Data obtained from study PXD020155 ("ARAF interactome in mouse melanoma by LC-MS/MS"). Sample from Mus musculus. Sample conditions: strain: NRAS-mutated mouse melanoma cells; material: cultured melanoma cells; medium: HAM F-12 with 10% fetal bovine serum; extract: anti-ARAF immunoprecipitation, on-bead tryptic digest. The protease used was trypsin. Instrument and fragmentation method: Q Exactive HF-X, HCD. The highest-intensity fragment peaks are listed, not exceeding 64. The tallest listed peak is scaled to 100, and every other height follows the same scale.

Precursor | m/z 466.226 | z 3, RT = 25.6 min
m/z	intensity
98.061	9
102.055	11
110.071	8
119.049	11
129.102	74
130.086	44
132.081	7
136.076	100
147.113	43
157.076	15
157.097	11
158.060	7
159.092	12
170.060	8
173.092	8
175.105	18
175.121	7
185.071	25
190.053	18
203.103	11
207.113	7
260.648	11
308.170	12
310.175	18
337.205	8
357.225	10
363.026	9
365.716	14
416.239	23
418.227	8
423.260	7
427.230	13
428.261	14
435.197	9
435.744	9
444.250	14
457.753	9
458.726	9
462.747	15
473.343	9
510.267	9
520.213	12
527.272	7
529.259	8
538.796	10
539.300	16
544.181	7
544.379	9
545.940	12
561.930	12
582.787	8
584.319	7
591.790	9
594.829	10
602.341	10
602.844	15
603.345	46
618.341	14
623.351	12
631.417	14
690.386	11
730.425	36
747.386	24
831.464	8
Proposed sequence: M[Oxidation]DETDASSAVKVK, high
Modified residues: oxidation on M1 | Chemical formula: C56H97N15O24S | Monoisotopic mass: 1395.6552 Da | Intensity explained: 22% | Cleavages seen: 4 of 12 | Protein's organism: Mus musculus | Order taken from the database: M1-S7, V10-V12
Peak identities: y1 147.113, y4 473.343, y5 544.379, y6 631.417, y1-H2O 129.102, y1-NH3 130.086, y9-NH3++ 444.250, immonium E 102.055